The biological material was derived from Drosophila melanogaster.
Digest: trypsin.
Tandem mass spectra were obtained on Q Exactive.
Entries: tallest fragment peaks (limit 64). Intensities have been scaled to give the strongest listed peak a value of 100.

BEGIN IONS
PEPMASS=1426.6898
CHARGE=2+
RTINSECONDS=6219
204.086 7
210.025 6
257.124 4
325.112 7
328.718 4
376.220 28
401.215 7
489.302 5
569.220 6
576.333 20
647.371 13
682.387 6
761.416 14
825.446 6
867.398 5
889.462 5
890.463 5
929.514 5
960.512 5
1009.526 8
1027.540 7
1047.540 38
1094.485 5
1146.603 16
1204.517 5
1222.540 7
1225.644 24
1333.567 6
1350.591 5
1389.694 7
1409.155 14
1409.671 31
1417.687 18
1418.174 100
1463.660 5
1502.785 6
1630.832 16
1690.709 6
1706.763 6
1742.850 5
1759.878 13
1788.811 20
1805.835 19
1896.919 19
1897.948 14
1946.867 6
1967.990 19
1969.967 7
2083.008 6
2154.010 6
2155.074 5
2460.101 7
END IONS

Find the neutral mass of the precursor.
Take the m/z, subtract 1.00728, multiply what remains by 2, and you get 2851.365 Da.

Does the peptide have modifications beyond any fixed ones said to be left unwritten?
None.

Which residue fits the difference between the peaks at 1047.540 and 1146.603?
gap=99.063; residue=valine (V); residue mass=99.068

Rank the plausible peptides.
1. QAEQELADAHEQLNEVSAQNASISAAK, probability 99%

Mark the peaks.
1418.174 → precursor-NH3++
1047.540 → y(11)
376.220 → y(4)
1788.811 → b(16)-NH3
576.333 → y(6)
1967.990 → y(19)
1805.835 → b(16)
1896.919 → y(18)
1417.687 → precursor-H2O++
1146.603 → y(12)
1630.832 → y(16)
761.416 → y(8)
1759.878 → y(17)
647.371 → y(7)
1222.540 → b(11)
2460.101 → b(23)-NH3
1389.694 → y(14)
1502.785 → y(15)
2154.010 → y(21)
569.220 → b(5)-NH3
2083.008 → y(20)
1333.567 → b(12)-NH3
1946.867 → b(18)-NH3
1706.763 → b(15)
1204.517 → b(11)-H2O
1463.660 → b(13)
1742.850 → y(17)-NH3
1350.591 → b(12)
890.463 → y(9) 13C
1094.485 → b(20)-H2O++
889.462 → y(9)
867.398 → b(8)-H2O
960.512 → y(10)
489.302 → y(5)

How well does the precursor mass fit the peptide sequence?
By calculation the m/z is 1426.6865, which means an error of +2.3 ppm.

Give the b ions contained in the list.
b11, b12, b13, b15 and b16.

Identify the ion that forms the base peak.
Peak m/z 1418.174 -> precursor-NH3++: the whole peptide after loss of ammonia.

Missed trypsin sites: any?
No site was missed.